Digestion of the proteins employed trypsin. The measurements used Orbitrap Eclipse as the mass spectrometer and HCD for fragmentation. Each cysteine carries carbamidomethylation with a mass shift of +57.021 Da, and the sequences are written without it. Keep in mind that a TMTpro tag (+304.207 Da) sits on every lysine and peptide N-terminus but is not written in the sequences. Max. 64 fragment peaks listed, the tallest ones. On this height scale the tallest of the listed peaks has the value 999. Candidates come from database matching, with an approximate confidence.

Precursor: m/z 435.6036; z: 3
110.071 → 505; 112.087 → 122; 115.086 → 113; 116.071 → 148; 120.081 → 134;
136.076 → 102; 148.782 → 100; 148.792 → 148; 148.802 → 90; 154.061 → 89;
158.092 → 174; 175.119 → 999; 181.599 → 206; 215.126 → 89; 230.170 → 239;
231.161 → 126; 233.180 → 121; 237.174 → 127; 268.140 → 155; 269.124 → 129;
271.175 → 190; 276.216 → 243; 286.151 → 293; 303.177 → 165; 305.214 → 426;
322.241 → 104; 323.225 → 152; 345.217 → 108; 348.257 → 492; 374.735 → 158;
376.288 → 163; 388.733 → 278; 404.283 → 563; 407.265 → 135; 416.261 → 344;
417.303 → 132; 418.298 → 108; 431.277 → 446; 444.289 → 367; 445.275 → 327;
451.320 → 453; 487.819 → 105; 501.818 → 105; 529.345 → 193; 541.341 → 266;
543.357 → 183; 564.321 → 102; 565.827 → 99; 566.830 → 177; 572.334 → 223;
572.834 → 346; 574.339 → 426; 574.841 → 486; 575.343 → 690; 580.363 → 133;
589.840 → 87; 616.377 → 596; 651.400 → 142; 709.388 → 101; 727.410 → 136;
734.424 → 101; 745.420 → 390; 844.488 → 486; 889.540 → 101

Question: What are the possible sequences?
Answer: RVESLIQR (0.99)

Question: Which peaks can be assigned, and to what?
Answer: {"175.119": "y1", "303.177": "y2", "416.261": "y3", "529.345": "y4", "616.377": "y5", "745.420": "y6", "844.488": "y7", "231.161": "b1(2+)", "345.217": "b3(2+)", "388.733": "b4(2+)", "889.540": "b5", "445.275": "b5(2+)", "501.818": "b6(2+)", "158.092": "y1-NH3", "286.151": "y2-NH3", "727.410": "y6-H2O", "543.357": "b2-NH3", "112.087": "imm(R-NH3)", "305.214": "intact tag"}

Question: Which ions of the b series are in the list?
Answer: b1, b3, b4, b5 and b6.

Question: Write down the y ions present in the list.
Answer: y1, y2, y3, y4, y5, y6 and y7.

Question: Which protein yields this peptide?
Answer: Peroxisomal acyl-coenzyme A oxidase 2 (Acox2, Q9QXD1), residues 52 to 59.